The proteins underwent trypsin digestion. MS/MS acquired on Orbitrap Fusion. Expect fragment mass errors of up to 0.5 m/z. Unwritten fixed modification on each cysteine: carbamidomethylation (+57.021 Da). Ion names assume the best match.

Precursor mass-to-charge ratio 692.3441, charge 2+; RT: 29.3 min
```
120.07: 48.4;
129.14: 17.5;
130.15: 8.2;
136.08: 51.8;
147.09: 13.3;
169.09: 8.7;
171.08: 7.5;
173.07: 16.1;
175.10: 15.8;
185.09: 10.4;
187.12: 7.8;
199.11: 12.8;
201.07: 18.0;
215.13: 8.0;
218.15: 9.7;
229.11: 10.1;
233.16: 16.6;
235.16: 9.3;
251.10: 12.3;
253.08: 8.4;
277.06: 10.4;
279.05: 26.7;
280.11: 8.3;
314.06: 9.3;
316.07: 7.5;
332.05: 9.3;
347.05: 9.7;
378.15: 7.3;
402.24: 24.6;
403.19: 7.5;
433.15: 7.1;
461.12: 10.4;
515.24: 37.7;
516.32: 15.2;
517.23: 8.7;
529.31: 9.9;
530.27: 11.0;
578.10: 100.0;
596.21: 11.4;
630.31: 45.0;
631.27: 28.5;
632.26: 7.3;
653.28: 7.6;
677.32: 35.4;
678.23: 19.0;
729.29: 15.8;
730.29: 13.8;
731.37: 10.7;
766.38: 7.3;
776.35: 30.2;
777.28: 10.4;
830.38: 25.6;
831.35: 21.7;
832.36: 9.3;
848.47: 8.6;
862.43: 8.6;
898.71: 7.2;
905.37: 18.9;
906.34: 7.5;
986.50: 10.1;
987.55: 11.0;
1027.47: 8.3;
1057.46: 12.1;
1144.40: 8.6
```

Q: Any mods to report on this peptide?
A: None to report.

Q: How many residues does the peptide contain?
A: Length: 12 residues.

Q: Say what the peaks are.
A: F immonium 120.07; y6 677.32; y7 776.35; y4 402.24; y6 13C 678.23; y8 905.37; y2-NH3 201.07; y1-H2O 129.14; y1 147.09; b2-H2O 199.11; y5 530.27; y7 13C 777.28; b4-H2O 461.12; y2 218.15; b3-H2O 314.06; b3 332.05; y4 13C 403.19; y8 13C 906.34

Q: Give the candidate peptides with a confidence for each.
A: ESDFEVFQALAK - 99%